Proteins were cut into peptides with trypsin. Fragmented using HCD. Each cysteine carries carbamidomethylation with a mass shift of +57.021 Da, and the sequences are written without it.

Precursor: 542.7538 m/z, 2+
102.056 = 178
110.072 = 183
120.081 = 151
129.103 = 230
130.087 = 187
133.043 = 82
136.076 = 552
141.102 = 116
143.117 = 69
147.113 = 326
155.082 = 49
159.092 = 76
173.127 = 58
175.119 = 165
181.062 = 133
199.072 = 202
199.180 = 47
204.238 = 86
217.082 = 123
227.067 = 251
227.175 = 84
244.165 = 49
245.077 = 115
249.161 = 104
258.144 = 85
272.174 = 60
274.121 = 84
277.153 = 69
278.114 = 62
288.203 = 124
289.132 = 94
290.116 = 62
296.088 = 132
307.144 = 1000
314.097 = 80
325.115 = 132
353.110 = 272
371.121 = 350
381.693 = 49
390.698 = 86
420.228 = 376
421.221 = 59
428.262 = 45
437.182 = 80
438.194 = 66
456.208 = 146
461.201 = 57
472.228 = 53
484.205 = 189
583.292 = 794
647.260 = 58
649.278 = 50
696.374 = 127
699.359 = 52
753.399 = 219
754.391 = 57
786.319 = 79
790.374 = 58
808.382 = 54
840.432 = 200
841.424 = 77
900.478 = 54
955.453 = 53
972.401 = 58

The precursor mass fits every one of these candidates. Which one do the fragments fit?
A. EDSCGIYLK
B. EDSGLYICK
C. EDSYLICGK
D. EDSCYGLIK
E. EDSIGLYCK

Answer: B

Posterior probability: 99%
Fragment matches: {"307.14": "y(2)", "583.29": "y(4)", "136.08": "Y immonium", "420.23": "y(3)", "371.12": "b(4)-H2O", "147.11": "y(1)", "227.07": "b(2)-H2O", "129.10": "y(1)-H2O", "753.40": "y(6)", "840.43": "y(7)", "484.21": "b(5)-H2O", "130.09": "y(1)-NH3", "102.06": "a(1)", "696.37": "y(5)", "217.08": "a(2)", "245.08": "b(2)", "249.16": "int LY-CO", "289.13": "y(2)-H2O", "258.14": "int SGL", "274.12": "int IC", "133.04": "C(cam) immonium", "314.10": "b(3)-H2O", "277.15": "int LY", "290.12": "y(2)-NH3", "955.45": "y(8)"}